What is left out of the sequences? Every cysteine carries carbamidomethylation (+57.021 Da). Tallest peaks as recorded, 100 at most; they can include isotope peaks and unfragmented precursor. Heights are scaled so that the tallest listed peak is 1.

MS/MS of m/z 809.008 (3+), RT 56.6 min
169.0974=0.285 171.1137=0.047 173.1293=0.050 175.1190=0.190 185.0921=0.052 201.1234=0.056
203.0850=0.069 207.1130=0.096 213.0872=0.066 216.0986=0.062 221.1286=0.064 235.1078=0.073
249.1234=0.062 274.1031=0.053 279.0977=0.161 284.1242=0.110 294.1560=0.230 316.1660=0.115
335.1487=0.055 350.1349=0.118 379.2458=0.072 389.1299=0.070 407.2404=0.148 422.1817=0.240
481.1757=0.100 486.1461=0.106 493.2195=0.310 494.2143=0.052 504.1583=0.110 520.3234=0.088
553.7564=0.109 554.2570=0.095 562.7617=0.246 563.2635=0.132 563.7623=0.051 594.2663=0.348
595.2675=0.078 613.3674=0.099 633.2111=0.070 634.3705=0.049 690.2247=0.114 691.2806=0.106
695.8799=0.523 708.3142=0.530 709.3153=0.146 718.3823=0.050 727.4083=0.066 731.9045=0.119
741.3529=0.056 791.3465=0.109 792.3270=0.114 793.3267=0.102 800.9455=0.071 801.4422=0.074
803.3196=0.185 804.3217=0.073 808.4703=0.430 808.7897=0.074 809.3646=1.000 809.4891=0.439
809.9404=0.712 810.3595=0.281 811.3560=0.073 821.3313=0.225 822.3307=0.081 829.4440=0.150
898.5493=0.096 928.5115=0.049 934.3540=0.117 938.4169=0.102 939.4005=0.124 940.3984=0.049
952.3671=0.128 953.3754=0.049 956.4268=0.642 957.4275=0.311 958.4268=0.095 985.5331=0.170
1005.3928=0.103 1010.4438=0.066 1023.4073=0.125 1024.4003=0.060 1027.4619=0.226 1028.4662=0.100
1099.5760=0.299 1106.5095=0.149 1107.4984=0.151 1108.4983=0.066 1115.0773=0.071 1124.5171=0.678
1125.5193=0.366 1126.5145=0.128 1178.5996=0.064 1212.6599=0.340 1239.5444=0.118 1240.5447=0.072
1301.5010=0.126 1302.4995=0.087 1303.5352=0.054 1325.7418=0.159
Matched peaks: 175.1190 y1 | 335.1487 y2 | 422.1817 y3 | 493.2195 y4 | 594.2663 y5 | 708.3142 y6 | 956.4268 y8 | 1027.4619 y9 | 1124.5171 y10 | 562.7617 y10^2 | 1239.5444 y11 | 274.1031 b3 | 389.1299 b4 | 504.1583 b5 | 821.3313 b8 | 952.3671 b9 | 1023.4073 b10 | 1301.5010 b12 | 691.2806 y6-17 | 791.3465 y7-18 | 792.3270 y7-17 | 938.4169 y8-18 | 939.4005 y8-17 | 1010.4438 y9-17 | 1106.5095 y10-18 | 1107.4984 y10-17 | 553.7564 y10-18^2 | 486.1461 b5-18 | 633.2111 b6-18 | 934.3540 b9-18 | 1005.3928 b10-18 | 169.0974 int. PA | 171.1137 int. GL | 185.0921 int. DP-28 | 203.0850 int. MA | 207.1130 int. AY-28 | 213.0872 int. DP | 216.0986 int. TN | 221.1286 int. FT-28 | 235.1078 int. AY | 249.1234 int. FT | 279.0977 int. YD | 284.1242 int. DPA | 316.1660 int. PAF | 350.1349 int. AYD | 481.1757 int. MAYD | 554.2570 y10-18^2 iso1 | 563.2635 y10^2 iso1 | 563.7623 y10^2 iso2 | 595.2675 y5 iso1 | 709.3153 y6 iso1 | 793.3267 y7-17 iso1 | 822.3307 b8 iso1 | 940.3984 y8-17 iso1 | 953.3754 b9 iso1 | 957.4275 y8 iso1 | 958.4268 y8 iso2 | 1028.4662 y9 iso1 | 1108.4983 y10-17 iso1 | 1125.5193 y10 iso1 | 1126.5145 y10 iso2 | 1240.5447 y11 iso1 | 1302.4995 b12 iso1
Candidates:
1. TGDDDFGLMAYDPAFTNTASCR	0.99
Molecular formula: C102H149N27O38S2; Cleavages seen: 16 of 21; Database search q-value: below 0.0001; Precursor neutral mass: 2424.002 Da; Order not shown by the fragments: T1-D3, F6-L8, F15-T16

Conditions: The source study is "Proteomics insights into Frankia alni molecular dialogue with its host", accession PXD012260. The material is from Frankia alni ACN14a. The sample: strain: ACN14a. Digestion protease: trypsin. The spectra were recorded on Q Exactive.